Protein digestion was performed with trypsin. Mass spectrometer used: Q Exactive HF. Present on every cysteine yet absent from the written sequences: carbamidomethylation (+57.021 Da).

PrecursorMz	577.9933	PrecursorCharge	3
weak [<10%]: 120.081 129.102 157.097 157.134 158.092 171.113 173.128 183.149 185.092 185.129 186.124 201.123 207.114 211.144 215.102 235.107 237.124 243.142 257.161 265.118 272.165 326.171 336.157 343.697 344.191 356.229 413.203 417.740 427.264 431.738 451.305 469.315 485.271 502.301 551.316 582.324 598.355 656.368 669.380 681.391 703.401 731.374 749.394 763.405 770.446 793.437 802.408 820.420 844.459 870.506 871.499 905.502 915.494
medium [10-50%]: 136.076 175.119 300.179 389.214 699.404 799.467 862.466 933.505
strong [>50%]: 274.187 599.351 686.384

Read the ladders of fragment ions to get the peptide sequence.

Converting the precursor at m/z 577.9933 (3+) to neutral mass gives 1730.958 Da.

y ladder, starting at 19.018 for water plus a proton, read from the C-terminus:
y1 175.119: +156.101 = R
y2 274.187: +99.068 = V
y3 389.214: +115.027 = D
y4 502.301: +113.087 = L/I
y5 599.351: +97.050 = P
y6 686.384: +87.033 = S
y7 799.467: +113.083 = L/I
y8 870.506: +71.039 = A
Beyond the last y ion, up to the whole peptide (MH+): 861.46 = a stretch that the mass alone does not identify

b series read N-terminus first; origin at a proton (1.007):
b2 171.113: +170.106 = possibly A + V, or G + L/I (order not shown)
b4 356.229: +185.116 = possibly G + K (order not shown)
b5 469.315: +113.086 = L/I
b6 598.355: +129.040 = E
b7 699.404: +101.049 = T
b8 862.466: +163.062 = Y
b9 933.505: +71.039 = A

Reading, N- to C-terminus: (170.106 Da)(185.116 Da)LETYALSPLDVR (unresolved stretches are given as masses). L = Leu or Ile.

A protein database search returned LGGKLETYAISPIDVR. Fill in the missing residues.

Gap 170.106 -> LG (170.106)
Gap 185.116 -> GK (185.116)
The peptide's calculated mass is 1730.957 Da.

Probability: 99%
Peak annotations:
- 136.076: Imm-Y
- 157.097: int. SP-CO
- 157.134: int. AI-CO
- 158.092: y1-NH3
- 171.113: b2
- 173.128: int. IS-CO
- 175.119: y1
- 183.149: int. PI-CO
- 185.092: int. SP
- 185.129: int. AI
- 186.124: int. GK
- 201.123: int. IS
- 207.114: int. YA-CO
- 211.144: int. PI
- 215.102: int. DV
- 235.107: int. YA
- 237.124: int. TY-CO
- 243.142: y4-NH3²⁺
- 257.161: y2-NH3
- 265.118: int. TY
- 274.187: y2
- 300.179: y5²⁺
- 326.171: int. PID
- 336.157: int. TYA
- 343.697: y6²⁺
- 356.229: b4
- 389.214: y3
- 413.203: int. SPID
- 431.738: b8²⁺
- 451.305: b5-H2O
- 469.315: b5
- 485.271: y4-NH3
- 502.301: y4
- 582.324: y5-NH3
- 598.355: b6
- 599.351: y5
- 681.391: b7-H2O
- 686.384: y6
- 699.404: b7
- 799.467: y7
- 844.459: b8-H2O
- 862.466: b8
- 870.506: y8
- 915.494: b9-H2O
- 933.505: b9